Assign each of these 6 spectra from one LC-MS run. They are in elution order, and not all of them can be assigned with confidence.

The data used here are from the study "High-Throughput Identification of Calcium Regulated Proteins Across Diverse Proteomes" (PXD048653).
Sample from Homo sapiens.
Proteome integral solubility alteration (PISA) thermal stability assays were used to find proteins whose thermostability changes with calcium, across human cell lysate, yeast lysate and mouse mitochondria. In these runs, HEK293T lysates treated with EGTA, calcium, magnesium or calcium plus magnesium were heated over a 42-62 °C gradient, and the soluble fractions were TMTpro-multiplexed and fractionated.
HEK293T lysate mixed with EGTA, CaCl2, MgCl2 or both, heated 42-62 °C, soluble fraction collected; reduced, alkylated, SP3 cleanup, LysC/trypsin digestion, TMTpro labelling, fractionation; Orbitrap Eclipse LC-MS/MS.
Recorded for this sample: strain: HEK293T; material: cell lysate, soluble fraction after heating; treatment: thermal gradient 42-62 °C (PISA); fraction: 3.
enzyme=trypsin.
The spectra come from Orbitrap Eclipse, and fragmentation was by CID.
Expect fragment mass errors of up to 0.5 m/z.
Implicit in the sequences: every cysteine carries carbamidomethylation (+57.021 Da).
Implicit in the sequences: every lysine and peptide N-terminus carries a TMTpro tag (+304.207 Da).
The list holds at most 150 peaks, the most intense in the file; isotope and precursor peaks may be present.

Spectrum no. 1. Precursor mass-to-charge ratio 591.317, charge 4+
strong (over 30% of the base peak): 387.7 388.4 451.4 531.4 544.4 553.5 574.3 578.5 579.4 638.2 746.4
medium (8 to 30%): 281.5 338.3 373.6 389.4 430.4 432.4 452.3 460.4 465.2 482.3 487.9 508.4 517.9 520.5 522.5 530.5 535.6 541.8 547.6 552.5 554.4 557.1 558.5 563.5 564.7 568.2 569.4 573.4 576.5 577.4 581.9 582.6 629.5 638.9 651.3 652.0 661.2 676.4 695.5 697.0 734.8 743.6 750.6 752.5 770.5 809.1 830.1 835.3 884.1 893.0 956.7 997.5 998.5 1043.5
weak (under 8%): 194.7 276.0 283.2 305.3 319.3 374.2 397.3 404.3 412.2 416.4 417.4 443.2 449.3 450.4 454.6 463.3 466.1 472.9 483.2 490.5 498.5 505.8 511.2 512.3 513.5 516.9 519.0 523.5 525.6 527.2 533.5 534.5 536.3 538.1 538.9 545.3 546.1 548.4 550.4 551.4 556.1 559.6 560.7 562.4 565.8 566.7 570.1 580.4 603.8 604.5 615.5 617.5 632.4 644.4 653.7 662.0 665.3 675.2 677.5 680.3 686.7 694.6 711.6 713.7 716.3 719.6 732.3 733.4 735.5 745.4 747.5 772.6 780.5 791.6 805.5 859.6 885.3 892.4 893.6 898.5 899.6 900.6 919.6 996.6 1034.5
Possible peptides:
1) CIPALDS(-18.01)LTPANEDQK (0.35)
2) CIPALDSLT(-18.01)PANEDQK (0.25)
3) CIPALD(-18.01)SLTPANEDQK (0.15)
4) CIPALDSLTPANE(-18.01)DQK (0.10)
The doubt is over which residue is modified.
Fragment annotation, taking the likeliest candidate: 578.5 (b2), 553.5 (y7++), 451.4 (y1), 746.4 (b4), 752.5 (y11++), 629.5 (b9++), 809.1 (y12++), 465.2 (b1), 835.3 (b13++), 770.5 (b12++), 452.3 (y1 13C), 1043.5 (b7), 956.7 (b15++), 859.6 (b5), 747.5 (b4 13C)

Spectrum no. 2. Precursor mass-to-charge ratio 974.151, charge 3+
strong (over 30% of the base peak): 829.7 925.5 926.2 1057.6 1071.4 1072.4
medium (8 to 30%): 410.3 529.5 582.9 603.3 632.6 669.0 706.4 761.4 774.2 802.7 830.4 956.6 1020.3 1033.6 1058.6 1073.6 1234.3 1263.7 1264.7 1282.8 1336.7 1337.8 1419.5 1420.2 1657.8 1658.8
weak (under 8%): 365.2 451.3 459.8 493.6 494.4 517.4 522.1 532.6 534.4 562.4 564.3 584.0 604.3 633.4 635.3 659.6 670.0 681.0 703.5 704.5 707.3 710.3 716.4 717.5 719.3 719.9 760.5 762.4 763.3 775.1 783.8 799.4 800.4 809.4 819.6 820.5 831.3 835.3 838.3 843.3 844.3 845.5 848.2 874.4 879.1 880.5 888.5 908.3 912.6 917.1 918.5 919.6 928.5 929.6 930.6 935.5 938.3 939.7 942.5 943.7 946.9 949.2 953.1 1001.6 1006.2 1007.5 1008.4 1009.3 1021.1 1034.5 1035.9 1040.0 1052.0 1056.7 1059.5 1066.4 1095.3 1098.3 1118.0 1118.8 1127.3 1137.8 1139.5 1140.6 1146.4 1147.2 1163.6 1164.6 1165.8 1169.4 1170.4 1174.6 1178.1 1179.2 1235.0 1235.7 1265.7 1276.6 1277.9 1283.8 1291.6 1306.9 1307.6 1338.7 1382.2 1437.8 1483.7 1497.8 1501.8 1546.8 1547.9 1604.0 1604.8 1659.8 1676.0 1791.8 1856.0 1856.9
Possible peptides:
1) SGDAAIVDMVPGKPMCVESFSD (0.99)
Fragment annotation: 829.7 (y12++), 925.5 (b13++), 1071.4 (y9), 1072.4 (y9 13C), 1263.7 (b10), 632.6 (b10++), 1658.8 (y12 13C), 1264.7 (b10 13C), 1657.8 (y12), 582.9 (b9++), 706.4 (b5), 410.3 (b6++), 1033.6 (b8), 707.3 (b5 13C), 1164.6 (b9), 819.6 (b6), 635.3 (b4), 879.1 (y13++), 1034.5 (b8 13C), 918.5 (b7), 1235.7 (a10), 1165.8 (b9 13C), 1179.2 (y19++), 681.0 (b11++), 564.3 (b3)

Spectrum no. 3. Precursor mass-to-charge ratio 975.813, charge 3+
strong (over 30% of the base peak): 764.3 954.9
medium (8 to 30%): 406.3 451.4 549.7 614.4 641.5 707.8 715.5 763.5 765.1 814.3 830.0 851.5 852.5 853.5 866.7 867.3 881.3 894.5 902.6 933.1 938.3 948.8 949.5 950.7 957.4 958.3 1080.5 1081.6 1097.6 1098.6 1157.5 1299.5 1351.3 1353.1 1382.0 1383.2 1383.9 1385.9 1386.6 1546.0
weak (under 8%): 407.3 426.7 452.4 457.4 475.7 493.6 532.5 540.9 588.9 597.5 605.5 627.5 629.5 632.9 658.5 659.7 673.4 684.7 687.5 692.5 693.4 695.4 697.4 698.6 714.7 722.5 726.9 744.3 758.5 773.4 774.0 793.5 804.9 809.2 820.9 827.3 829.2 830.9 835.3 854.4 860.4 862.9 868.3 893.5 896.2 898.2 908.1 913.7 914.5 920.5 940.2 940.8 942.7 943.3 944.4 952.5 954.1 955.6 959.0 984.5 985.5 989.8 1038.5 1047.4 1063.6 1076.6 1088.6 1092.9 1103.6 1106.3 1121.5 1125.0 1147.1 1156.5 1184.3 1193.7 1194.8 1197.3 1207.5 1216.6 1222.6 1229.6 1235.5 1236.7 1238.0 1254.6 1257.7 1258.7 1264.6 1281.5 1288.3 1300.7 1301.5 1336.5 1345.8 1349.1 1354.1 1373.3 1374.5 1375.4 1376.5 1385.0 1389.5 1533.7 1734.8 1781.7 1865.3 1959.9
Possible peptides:
1) NGM(+15.99)VEDW(+31.99)DSFQAILDHTYK (0.85)
Fragment annotation: 614.4 (y2), 949.5 (b6-NH3 or y5-H2O), 814.3 (y11++), 867.3 (b12++), 715.5 (y3), 1080.5 (y6), 1081.6 (y6 13C), 451.4 (y1), 852.5 (y4), 1386.6 (b9), 1299.5 (b8), 851.5 (b5), 1533.7 (b10), 1193.7 (y7), 722.5 (b4), 1959.9 (y13), 1300.7 (b8 13C), 1194.8 (y7 13C)

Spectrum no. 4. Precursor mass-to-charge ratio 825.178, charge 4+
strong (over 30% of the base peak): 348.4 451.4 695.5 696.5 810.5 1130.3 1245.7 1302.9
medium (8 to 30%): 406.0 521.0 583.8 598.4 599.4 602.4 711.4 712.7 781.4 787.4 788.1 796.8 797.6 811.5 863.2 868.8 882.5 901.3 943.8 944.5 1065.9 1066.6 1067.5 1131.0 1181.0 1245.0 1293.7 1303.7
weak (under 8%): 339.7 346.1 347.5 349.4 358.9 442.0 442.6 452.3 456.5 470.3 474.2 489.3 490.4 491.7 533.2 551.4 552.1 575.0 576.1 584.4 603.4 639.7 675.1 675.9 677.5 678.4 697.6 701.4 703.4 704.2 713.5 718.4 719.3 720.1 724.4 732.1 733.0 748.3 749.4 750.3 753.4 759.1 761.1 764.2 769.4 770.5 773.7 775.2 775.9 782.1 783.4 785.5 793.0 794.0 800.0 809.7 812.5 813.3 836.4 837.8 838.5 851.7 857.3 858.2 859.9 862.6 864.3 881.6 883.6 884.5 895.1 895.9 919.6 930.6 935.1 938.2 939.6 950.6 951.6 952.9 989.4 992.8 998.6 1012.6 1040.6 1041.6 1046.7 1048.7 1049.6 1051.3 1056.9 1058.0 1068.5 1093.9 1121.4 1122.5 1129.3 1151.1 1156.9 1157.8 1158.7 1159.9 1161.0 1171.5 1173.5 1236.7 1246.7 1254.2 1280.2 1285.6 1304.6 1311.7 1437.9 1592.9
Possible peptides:
1) ALLFSNN(+0.98)TQELHPDPFQTEDPFK (0.50)
2) ALLFSN(+0.98)NTQELHPDPFQTEDPFK (0.45)
The doubt is over which residue is modified.
Fragment annotation, taking the likeliest candidate: 695.5 (y3), 348.4 (a1 or y3++), 810.5 (y4), 451.4 (y1), 1066.6 (y15++), 598.4 (y2), 406.0 (y4++), 811.5 (y4 13C), 1065.9 (b16++), 943.8 (b14++), 1245.0 (b19++), 602.4 (b3), 599.4 (y2 13C), 521.0 (y6++), 711.4 (y15+++), 881.6 (y12++), 939.6 (y5), 452.3 (y1 13C), 603.4 (b3 13C), 950.6 (b6), 489.3 (b2), 1040.6 (y6), 1041.6 (y6 13C)

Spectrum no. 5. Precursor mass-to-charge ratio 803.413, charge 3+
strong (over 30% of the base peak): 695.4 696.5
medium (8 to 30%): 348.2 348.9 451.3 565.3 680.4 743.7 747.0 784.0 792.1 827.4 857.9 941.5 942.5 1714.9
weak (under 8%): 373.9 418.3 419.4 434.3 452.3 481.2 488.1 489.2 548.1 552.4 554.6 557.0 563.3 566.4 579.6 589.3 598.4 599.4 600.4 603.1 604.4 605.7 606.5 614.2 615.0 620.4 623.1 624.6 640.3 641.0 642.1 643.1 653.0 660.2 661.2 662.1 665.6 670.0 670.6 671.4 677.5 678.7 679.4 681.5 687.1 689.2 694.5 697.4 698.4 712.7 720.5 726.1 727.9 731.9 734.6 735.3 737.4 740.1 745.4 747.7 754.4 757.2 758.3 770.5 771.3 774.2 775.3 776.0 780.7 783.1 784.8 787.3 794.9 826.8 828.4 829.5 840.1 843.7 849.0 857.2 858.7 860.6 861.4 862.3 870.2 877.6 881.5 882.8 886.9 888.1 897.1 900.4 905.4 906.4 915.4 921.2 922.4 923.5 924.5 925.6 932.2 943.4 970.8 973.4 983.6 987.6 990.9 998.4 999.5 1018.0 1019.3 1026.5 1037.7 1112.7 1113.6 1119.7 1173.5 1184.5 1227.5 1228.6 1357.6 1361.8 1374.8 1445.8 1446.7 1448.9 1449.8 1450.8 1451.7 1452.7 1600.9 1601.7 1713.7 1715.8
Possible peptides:
1) LFDFNGNDEEDLPFK (0.99)
Fragment annotation: 695.4 (y3), 696.5 (y3 13C), 348.2 (y3++), 827.4 (b4), 565.3 (b2), 451.3 (y1), 941.5 (b5), 743.7 (b10++), 680.4 (b3), 418.3 (b1), 1713.7 (b12), 598.4 (y2), 1112.7 (b7), 566.4 (b2 13C), 1113.6 (b7 13C), 828.4 (b4 13C), 1227.5 (b8), 452.3 (y1 13C), 419.4 (b1 13C), 599.4 (y2 13C), 998.4 (b6), 434.3 (y1-NH3), 1228.6 (b8 13C), 999.5 (b6 13C)

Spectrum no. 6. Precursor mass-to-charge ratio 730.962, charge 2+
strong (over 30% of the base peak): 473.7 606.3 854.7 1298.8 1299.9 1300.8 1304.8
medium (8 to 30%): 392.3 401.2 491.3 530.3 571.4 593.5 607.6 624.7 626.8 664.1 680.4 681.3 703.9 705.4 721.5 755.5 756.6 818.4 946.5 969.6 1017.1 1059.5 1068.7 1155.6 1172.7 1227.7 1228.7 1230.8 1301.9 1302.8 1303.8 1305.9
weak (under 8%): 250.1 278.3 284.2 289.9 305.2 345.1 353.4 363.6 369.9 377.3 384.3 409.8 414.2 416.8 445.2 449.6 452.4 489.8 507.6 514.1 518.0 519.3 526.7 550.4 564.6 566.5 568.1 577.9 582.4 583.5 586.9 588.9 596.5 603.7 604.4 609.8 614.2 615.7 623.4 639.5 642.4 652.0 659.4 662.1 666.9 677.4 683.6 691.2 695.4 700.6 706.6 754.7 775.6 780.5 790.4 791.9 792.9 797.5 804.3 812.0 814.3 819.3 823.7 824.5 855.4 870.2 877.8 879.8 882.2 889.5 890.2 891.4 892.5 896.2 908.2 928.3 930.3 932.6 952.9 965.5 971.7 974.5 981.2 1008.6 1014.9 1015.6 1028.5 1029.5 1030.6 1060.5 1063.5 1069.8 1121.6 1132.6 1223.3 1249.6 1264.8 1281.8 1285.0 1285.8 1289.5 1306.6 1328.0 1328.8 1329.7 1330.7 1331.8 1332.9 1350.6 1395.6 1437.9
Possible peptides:
1) SVDVLAGLLLR at M+1 (0.99)
Fragment annotation: 854.7 (y8), 606.3 (b3), 969.6 (y9), 755.5 (y7), 705.4 (b4), 1059.5 (b8), 1068.7 (y10), 392.3 (b1), 1172.7 (b9), 491.3 (b2), 946.5 (b7), 818.4 (b5), 571.4 (y5), 721.5 (p-H2O++), 401.2 (y3), 756.6 (y7 13C), 1060.5 (b8 13C), 1285.8 (b10), 642.4 (y6), 677.4 (a4), 384.3 (y3-NH3), 889.5 (b6), 706.6 (b4 13C), 819.3 (b5 13C), 1069.8 (y10 13C)